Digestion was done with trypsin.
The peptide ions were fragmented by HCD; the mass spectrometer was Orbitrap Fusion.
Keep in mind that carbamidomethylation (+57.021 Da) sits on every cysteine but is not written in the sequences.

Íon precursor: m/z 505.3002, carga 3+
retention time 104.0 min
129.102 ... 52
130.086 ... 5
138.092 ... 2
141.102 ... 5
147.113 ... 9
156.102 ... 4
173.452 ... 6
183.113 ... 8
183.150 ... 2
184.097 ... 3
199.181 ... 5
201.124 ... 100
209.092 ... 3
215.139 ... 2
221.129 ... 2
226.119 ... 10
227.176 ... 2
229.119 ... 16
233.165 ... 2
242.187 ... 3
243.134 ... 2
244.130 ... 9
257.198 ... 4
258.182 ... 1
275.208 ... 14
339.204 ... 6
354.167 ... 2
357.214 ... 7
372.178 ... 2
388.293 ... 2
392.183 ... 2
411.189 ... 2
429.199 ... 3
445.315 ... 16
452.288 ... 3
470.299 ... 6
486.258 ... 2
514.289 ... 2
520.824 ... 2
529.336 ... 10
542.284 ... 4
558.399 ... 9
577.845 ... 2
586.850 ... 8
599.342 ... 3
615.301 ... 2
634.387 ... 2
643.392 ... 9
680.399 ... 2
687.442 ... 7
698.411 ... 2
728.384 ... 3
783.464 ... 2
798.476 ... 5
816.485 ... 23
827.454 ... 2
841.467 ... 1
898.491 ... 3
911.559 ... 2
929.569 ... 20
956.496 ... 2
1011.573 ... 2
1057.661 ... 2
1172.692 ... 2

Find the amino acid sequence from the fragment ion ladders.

The precursor m/z of 505.3002 at charge 3+ translates to a neutral mass of 1512.879 Da.

Here is the y series, read from the C-terminus and starting from water plus a proton (19.018):
y1 147.113: +128.095 = K
y2 275.208: +128.095 = K
y3 388.293: +113.085 = L/I
y4 445.315: +57.022 = G
y5 558.399: +113.084 = L/I
y6 687.442: +129.043 = E
y7 816.485: +129.043 = E
y8 929.569: +113.084 = L/I
y9 1057.661: +128.092 = K
y10 1172.692: +115.031 = D
From the end of the y ladder to the whole peptide (MH+): 341.19 = an unassigned stretch

The b ions, taken from the N-terminus, build up from a proton (1.007):
b2 229.119: +228.112 = a gap (could be D + L/I, or E + V, or M + P, in either order)
b? 698.411: +469.292 = an unassigned stretch
b? 827.454: +129.043 = E
b? 956.496: +129.042 = E

b 229.119 plus y 1172.692 differs from the neutral mass plus two protons by 113.08 = L/I

Putting the steps together: <228.112>LDKLEELGLKK. This is not a full sequence. L is written for L/I.

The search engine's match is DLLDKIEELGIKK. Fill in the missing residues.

DL weighs 228.111, for the gap of 228.112.
The whole peptide comes to 1512.876 Da, against 1512.879 measured.

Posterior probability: 99%
Ion assignments: 147.113: y1; 275.208: y2; 388.293: y3; 445.315: y4; 558.399: y5; 687.442: y6; 816.485: y7; 929.569: y8; 1057.661: y9; 529.336: y9^2+; 1172.692: y10; 586.850: y10^2+; 643.392: y11^2+; 229.119: b2; 698.411: b6; 827.454: b7; 956.496: b8; 129.102: y1-H2O; 130.086: y1-NH3; 257.198: y2-H2O; 258.182: y2-NH3; 798.476: y7-H2O; 911.559: y8-H2O; 520.824: y9-NH3^2+; 577.845: y10-H2O^2+; 634.387: y11-H2O^2+; 680.399: b6-H2O; 201.124: a2; 199.181: internal LL-CO; 215.139: internal IE-CO; 227.176: internal LL; 242.187: internal KI; 243.134: internal IE; 244.130: internal DK; 354.167: internal IEE-H2O; 357.214: internal LDK; 372.178: internal IEE; 429.199: internal EELG; 470.299: internal LLDK; 486.258: internal DKIE